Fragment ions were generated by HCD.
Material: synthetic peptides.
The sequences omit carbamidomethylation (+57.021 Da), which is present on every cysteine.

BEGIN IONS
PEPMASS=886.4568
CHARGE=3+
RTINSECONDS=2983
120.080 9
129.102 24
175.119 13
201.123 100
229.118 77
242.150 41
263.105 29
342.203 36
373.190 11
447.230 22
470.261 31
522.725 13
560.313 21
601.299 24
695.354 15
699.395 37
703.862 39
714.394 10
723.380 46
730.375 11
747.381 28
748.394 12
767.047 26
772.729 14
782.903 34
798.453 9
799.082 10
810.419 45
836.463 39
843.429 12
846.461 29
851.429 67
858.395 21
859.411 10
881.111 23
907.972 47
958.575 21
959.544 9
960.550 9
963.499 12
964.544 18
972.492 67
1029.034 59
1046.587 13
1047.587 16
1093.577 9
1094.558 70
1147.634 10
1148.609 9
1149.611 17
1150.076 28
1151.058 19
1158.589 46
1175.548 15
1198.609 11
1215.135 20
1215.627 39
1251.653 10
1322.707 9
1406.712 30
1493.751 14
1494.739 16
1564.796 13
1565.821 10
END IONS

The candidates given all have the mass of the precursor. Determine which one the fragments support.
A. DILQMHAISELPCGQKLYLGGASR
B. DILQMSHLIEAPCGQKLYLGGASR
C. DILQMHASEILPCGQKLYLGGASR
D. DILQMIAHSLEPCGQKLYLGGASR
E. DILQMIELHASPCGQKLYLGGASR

E. b and y ions that find a matching peak: 18 for A, 18 for B, 18 for C, 20 for D and 28 for E.

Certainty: secure
Peak labels:
- y1, 175.12
- y5, 447.23
- y6, 560.31
- y7, 723.38
- y8, 836.46
- y9, 964.54
- y13, 1406.71
- y13++, 703.86
- y14, 1493.75
- y14++, 747.38
- y15, 1564.80
- y15++, 782.90
- y16++, 851.43
- y17++, 907.97
- y18++, 972.49
- y19++, 1029.03
- y20++, 1094.56
- y21++, 1158.59
- y21+++, 772.73
- y22++, 1215.14
- y22+++, 810.42
- b2, 229.12
- b3, 342.20
- b4, 470.26
- b5, 601.30
- b6, 714.39
- b7, 843.43
- b9, 1093.58
- b11, 1251.65
- b22++, 1198.61
- y4-NH3, 373.19
- y13-NH3++, 695.35
- y18-H2O++, 963.50
- y21-NH3++, 1150.08
- a2, 201.12
- internal-LQ, 242.15
- y22++ isotope, 1215.63